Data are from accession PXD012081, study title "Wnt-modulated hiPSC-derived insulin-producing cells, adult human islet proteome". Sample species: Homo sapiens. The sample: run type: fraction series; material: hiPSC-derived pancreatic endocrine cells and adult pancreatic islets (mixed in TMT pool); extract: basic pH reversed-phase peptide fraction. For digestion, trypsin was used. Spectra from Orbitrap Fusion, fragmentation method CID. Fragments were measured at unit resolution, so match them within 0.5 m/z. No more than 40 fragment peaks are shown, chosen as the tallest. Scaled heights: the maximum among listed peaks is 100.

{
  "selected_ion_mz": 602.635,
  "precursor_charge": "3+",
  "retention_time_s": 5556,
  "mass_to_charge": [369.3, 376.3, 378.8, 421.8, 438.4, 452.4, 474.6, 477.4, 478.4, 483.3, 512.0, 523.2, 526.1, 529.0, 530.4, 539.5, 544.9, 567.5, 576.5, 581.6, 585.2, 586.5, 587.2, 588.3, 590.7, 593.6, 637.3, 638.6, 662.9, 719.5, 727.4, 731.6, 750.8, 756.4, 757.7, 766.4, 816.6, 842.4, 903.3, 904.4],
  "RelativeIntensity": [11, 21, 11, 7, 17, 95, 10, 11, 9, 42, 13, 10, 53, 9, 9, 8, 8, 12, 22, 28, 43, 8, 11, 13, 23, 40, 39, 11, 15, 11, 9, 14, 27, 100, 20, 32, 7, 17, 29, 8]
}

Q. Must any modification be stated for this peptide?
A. Yes: a TMT 6/10/11-plex tag on the N-terminus.

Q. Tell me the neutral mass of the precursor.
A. The m/z less the proton mass (1.00728), all multiplied by 3, is 1804.883 Da.

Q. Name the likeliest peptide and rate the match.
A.
1. (+229.16)-EYDEHFPEIIER - probable

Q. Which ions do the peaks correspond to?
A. y6++ 378.8 | y7++ or b5++ 452.4 | y11+++ 483.3 | b6++ 526.1 | y4 530.4 | y9++ 585.2 | b3 637.3 | y6 756.4 | b4 766.4 | b11++ 816.6 | b5 903.3 | b5 iso1 904.4